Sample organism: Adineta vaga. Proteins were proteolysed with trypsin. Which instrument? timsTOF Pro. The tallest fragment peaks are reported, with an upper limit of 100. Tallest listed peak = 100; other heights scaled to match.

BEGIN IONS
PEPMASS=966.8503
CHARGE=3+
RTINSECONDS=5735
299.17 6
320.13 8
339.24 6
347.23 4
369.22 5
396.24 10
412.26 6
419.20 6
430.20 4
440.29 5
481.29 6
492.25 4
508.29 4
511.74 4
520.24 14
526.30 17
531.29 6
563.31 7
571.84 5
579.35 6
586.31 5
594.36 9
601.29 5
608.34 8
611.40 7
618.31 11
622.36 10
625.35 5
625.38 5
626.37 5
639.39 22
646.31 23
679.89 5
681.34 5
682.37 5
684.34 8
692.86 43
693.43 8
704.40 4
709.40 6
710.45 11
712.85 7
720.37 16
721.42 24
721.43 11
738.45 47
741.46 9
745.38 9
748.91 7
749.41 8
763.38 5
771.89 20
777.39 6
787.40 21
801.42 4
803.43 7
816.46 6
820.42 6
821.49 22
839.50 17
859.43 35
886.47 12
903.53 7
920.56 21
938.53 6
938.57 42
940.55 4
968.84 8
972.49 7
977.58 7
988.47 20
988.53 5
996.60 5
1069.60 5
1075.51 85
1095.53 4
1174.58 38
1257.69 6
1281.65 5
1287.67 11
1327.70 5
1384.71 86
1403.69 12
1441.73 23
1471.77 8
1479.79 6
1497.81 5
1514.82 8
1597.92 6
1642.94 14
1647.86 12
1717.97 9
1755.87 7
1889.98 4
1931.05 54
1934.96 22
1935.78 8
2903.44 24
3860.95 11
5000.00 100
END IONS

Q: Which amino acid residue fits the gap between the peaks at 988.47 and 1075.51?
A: A residue mass of 87.03, that of serine (S), matches the observed gap of 87.04.

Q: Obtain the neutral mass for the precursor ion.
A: From (m/z − 1.00728) × 3 we get 2897.529 Da.

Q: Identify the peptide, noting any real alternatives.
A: IGQLNLVTVGFDVTGPIVSENVDENIR 0.99

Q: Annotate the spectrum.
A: b3 at 299.17 | int(GFD) at 320.13 | int(TGPI) at 369.22 | b4 at 412.26 | int(VGFD) at 419.20 | int(VSEN) at 430.20 | b5-H2O at 508.29 | b5 at 526.30 | y4 at 531.29 | b6-NH3 at 622.36 | b6 at 639.39 | y5 at 646.31 | y12-NH3^2+ at 684.34 | y12^2+ at 692.86 | y13-NH3^2+ at 712.85 | b7-NH3 at 721.42 | b7 at 738.45 | y6 at 745.38 | y14-NH3^2+ at 763.38 | y14^2+ at 771.89 | b8-H2O at 821.49 | b8 at 839.50 | y7 at 859.43 | b9-H2O at 920.56 | b9 at 938.57 | b10-H2O at 977.58 | y8 at 988.47 | y9 at 1075.51 | y10 at 1174.58 | b12 at 1257.69 | y11 at 1287.67 | y12 at 1384.71 | y13 at 1441.73 | b15-NH3 at 1497.81 | b15 at 1514.82

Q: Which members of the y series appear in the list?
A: y4, y5, y6, y7, y8, y9, y10, y11, y12, y13 and y14.